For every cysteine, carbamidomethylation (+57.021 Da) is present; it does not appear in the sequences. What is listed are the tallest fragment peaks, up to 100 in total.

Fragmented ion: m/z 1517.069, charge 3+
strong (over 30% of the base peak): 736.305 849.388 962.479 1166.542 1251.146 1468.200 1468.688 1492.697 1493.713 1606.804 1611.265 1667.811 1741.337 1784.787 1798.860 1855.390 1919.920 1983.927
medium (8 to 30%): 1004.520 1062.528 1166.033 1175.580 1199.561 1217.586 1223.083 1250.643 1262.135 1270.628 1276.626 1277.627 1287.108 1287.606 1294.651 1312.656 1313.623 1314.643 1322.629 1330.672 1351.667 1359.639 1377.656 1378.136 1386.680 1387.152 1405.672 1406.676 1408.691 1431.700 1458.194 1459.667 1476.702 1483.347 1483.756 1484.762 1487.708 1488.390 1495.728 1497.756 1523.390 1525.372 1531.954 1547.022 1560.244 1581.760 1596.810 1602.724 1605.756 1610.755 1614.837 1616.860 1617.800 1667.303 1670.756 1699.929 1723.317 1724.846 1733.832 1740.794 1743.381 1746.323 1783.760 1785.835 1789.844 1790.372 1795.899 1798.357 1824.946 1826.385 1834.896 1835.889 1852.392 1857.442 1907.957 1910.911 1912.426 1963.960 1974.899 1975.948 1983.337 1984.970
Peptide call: none found

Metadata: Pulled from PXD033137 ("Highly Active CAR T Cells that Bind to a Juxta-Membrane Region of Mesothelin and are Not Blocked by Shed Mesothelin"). Source organism: Homo sapiens. Sample details: extract: anti-MSLN affinity-purified shed MSLN, trypsin digest; fraction: fraction 4. Protease used: trypsin. Instrument of acquisition: Orbitrap Fusion.